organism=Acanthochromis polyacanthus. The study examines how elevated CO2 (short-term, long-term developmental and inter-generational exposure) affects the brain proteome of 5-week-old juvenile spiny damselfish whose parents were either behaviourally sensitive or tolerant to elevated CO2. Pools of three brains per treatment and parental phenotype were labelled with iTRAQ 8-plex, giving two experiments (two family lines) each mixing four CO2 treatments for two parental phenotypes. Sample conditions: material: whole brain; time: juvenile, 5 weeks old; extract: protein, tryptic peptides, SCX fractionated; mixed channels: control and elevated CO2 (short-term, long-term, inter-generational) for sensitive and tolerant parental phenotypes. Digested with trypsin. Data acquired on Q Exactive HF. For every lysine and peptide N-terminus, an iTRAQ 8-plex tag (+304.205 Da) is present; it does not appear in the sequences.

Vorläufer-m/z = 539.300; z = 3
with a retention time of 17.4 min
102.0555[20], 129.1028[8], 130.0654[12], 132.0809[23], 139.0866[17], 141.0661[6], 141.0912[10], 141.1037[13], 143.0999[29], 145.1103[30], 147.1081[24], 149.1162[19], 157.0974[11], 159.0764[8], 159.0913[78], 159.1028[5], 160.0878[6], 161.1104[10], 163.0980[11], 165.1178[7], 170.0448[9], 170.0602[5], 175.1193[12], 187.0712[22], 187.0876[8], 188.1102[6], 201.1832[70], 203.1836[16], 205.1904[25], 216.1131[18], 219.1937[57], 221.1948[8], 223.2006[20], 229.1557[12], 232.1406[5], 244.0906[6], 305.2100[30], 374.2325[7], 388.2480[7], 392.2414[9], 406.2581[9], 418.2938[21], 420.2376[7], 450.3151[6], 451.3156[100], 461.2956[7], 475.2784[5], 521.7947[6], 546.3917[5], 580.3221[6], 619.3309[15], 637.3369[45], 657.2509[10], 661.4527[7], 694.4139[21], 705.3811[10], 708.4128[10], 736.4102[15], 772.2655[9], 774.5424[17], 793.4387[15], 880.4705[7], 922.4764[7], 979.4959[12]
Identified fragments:
102.0555 imm(E)
159.0913 imm(W)
244.0906 int GEG
305.2100 cleaved tag
406.2581 b(1)
451.3156 y(1)
475.2784 b(2)-H2O
580.3221 b(3)
619.3309 b(4)-H2O
637.3369 b(4)
694.4139 y(3)
708.4128 a(5)
736.4102 b(5)
793.4387 b(6)
880.4705 y(5)
922.4764 b(7)
979.4959 b(8)
Ranked matches: {"TSSGVGEGWK": "secure"}
Formula: C57[13C]14H114N18[15N]2O22; Calculated mass: 1614.8827 Da; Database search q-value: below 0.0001; Protein: NADH-ubiquinone oxidoreductase 75 kDa subunit, mitochondrial (A0A3Q1FZ46); Protein's organism: Acanthochromis polyacanthus; Residues the ladder does not order: none